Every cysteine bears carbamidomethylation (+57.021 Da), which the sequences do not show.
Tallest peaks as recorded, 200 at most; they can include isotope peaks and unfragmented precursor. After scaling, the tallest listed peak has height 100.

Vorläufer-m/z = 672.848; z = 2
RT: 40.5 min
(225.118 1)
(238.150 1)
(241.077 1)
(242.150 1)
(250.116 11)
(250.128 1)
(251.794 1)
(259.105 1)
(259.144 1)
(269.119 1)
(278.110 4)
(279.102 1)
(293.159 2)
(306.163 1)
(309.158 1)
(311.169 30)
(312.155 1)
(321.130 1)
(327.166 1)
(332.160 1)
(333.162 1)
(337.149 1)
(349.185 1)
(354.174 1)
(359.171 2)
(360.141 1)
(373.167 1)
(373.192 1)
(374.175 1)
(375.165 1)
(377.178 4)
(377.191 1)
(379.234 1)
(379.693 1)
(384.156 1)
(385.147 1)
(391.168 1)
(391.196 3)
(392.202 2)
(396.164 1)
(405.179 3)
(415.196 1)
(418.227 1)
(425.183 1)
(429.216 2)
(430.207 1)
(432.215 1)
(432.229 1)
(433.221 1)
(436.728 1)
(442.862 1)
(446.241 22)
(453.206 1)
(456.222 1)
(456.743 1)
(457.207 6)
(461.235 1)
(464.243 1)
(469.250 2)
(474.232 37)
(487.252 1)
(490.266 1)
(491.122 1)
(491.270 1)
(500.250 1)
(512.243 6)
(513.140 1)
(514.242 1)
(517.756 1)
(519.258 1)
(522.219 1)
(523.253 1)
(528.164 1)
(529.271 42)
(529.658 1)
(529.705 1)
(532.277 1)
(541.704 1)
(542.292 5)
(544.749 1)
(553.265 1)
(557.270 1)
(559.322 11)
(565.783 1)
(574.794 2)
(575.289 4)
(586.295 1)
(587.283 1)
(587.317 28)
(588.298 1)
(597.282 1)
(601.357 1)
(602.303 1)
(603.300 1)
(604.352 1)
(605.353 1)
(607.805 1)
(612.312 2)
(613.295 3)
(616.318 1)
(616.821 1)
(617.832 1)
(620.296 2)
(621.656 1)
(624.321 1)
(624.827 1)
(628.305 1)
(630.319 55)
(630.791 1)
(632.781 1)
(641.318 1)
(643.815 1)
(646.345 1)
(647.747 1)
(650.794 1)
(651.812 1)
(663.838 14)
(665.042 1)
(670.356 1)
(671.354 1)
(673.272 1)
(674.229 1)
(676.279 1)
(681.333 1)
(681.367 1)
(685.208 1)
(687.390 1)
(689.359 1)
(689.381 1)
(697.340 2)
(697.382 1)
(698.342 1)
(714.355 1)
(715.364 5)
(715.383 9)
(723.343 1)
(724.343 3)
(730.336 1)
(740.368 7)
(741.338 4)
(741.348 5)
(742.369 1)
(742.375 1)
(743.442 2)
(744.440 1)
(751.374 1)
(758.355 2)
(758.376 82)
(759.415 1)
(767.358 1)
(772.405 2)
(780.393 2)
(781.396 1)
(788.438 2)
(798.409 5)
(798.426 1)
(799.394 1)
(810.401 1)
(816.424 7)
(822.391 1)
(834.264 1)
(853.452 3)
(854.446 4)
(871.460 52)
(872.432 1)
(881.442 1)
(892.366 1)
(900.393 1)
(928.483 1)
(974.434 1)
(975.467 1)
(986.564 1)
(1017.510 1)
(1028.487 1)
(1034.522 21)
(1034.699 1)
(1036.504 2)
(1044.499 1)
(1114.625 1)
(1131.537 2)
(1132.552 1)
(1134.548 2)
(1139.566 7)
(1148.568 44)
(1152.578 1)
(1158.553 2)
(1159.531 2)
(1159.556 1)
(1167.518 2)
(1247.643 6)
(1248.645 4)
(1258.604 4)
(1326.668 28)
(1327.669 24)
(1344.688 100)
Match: PVNYIQTPQER
Confidence: secure, 99%
PTMs: none
Formula: C59H93N17O19
Backbone bonds with an ion: 8 of 10
From protein: TonB-dependent receptor (CCNA_02910, A0A0H3CBS1)
Taxon: Caulobacter vibrioides
Neutral mass: 1343.681 Da
Cleavage: one end was not made by the enzyme
What each peak is: 242.15 internal IQ, 250.12 internal NY-CO, 278.11 internal NY, 293.16 b3-H2O, 309.16 internal QTP-H2O, 311.17 b3, 327.17 internal QTP, 377.18 internal VNY, 379.69 y6++, 391.20 internal NYI, 415.20 y3-NH3, 432.22 y3, 446.24 a4, 456.22 b4-H2O, 457.21 b4-NH3, 474.23 b4, 490.27 internal VNYI, 512.24 y4-NH3, 519.26 internal NYIQ, 529.27 y4, 559.32 a5, 565.78 y9-H2O++, 574.79 y9++, 587.32 b5, 612.31 y5-H2O, 613.30 y5-NH3, 624.32 y10++, 624.83 y10++ iso1, 630.32 y5, 663.84 p-H2O++, 715.38 b6, 740.37 y6-H2O, 741.35 y6-NH3, 758.38 y6, 798.41 b7-H2O, 799.39 b7-NH3, 816.42 b7, 853.45 y7-H2O, 871.46 y7, 1034.52 y8, 1131.54 y9-NH3, 1148.57 y9, 1152.58 b10-H2O, 1247.64 y10, 1248.65 y10 iso1, 1344.69 p

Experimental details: The biological material was derived from Caulobacter vibrioides NA1000. Recorded for this sample: strain: NA1000; material: whole cells. The digest was prepared with trypsin. Acquisition was done on timsTOF Pro.